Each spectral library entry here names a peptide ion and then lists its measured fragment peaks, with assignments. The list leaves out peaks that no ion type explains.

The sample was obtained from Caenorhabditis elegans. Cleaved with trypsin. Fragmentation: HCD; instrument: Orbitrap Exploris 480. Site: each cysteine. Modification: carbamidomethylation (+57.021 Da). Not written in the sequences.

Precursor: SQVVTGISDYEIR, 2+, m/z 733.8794
136.0752	119	imm. Y
171.1486	44	int VV-28
175.1185	80	y1
199.0708	51	b2-17
199.1442	49	int VV
201.1220	44	int VT
216.0967	999	b2
288.2011	68	y2
298.1389	41	b3-17
315.1648	520	b3
414.2336	72	b4
515.2780	24	b5
554.2894	30	b6-18
580.3115	123	y4
695.3339	54	y5
782.3625	264	y6
895.4502	128	y7
952.4702	448	y8
1053.5155	819	y9
1152.5829	511	y10
Assignment confidence: confident

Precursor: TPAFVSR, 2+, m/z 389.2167
120.0800	999	imm. F
141.1018	187	int PA-28
169.0961	204	int PA
171.1124	170	a2
175.1177	127	y1
199.1080	172	b2
262.1472	84	y2
338.6909	661	y6^2
361.2185	140	y3
508.2846	467	y4
579.3226	745	y5
676.3749	125	y6
Assignment confidence: confident

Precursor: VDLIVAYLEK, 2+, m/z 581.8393
129.1015	94	y1-18
136.0749	160	imm. Y
147.1122	113	y1
187.1067	208	a2
199.1792	269	int LI-28
215.1018	534	b2
227.1753	154	int LI
276.1524	113	y2
328.1840	432	b3
389.2379	145	y3
552.2983	194	y4
623.3329	396	y5
722.4023	999	y6
835.4908	395	y7
948.5660	253	y8
1063.5988	282	y9
Assignment confidence: confident

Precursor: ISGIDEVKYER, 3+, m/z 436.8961
173.1276	340	a2
175.1180	405	y1
201.1226	189	b2
240.1302	69	b3-18
258.1447	215	b3
286.1370	79	int GID
347.7003	79	y5^2
373.1685	62	int SGID
403.2151	94	y6-18^2
467.2232	282	y3
469.7325	293	y7^2
526.2720	252	y8^2
554.7841	534	y9^2
595.3168	420	y4
598.2955	999	y10^2
694.3858	290	y5
823.4271	243	y6
938.4542	718	y7
Assignment confidence: confident

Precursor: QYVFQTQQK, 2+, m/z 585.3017
120.0801	999	imm. F
129.1016	384	y1-18
130.0855	70	y1-17
136.0748	211	imm. Y
147.1121	363	y1
212.1028	56	int QT-18
230.1117	96	int QT
257.1608	131	y2-18
258.1444	171	y2-17
264.1334	455	a2
274.1172	302	b2-18
275.1041	51	b2-17
275.1700	102	y2
276.1331	105	int FQ
292.1284	230	b2
373.1845	185	b3-18
374.1716	156	b3-17
381.6931	83	y6-17^2
385.2164	128	y3-18
386.2036	139	y3-17
391.1953	126	b3
403.2292	100	y3
487.2517	69	y4-17
504.2757	479	y4
576.2932	798	precursor-18^2
614.3185	59	y5-18
615.3099	262	y5-17
632.3348	353	y5
648.3137	101	b5-18
749.3571	60	b6-18
762.3743	123	y6-17
779.4017	938	y6
861.4406	96	y7-17
877.4110	67	b7-18
878.4666	578	y7
1041.5328	91	y8
Assignment confidence: confident

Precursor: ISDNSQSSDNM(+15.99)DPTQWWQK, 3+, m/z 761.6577
129.1019	154	y1-18
130.0858	267	y1-17
147.1120	406	y1
159.0906	417	imm. W
173.1276	223	a2
201.1224	284	b2
202.0828	62	int NS
203.0662	117	int SD
257.1585	180	y2-18
258.1434	260	y2-17
262.0851	78	int NM(+15.99)
263.0682	105	int M(+15.99)D
275.1700	201	y2
298.1386	72	b3-18
315.1448	116	int QW
317.1090	114	int SDN
327.1656	127	int PTQ
377.1078	92	int DNM(+15.99)
404.1396	110	int SDNS
430.1893	118	b4
461.2485	422	y3
487.2439	329	y7^2
513.2405	89	int PTQW
517.2272	105	b5
627.2745	92	b6-18
628.2497	94	b6-17
645.2794	112	b6
647.3325	507	y4
715.2890	85	b7-17
758.3580	102	y5-17
775.3832	174	y5
827.3754	75	int PTQWWQ
876.4290	201	y6
934.3726	93	b9
956.4501	86	y7-17
973.4875	999	y7
1088.5087	269	y8
Assignment confidence: confident